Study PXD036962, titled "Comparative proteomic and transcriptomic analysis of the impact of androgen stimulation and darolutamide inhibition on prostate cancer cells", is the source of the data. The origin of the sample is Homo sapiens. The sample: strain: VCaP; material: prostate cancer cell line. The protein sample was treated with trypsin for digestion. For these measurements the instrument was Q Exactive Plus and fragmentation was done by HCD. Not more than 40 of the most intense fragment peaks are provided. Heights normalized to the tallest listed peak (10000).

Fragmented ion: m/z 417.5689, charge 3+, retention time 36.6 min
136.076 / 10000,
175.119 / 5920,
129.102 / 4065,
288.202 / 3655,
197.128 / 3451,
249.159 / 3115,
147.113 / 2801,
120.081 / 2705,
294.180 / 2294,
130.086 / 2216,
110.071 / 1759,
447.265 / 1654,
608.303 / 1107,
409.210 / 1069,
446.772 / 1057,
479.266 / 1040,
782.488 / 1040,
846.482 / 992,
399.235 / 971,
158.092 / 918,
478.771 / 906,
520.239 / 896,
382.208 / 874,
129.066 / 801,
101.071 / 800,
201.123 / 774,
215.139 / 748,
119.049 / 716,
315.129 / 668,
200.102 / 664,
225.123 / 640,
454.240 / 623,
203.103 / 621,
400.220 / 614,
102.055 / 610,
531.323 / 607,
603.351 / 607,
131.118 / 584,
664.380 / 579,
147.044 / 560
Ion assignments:
ion	m/z
y1	147.113
y7	846.482
y1-H2O	129.102
y1-NH3	130.086
y7-CH4SO	782.488
y8-H2O 2+	478.771
y8-NH3 2+	479.266
a2	249.159
immonium Q	101.071
immonium Y	136.076
Peptide matches:
1) YLQSVRPLM[Oxidation]K (confidence 0.60)
Neutral mass: 1249.685 Da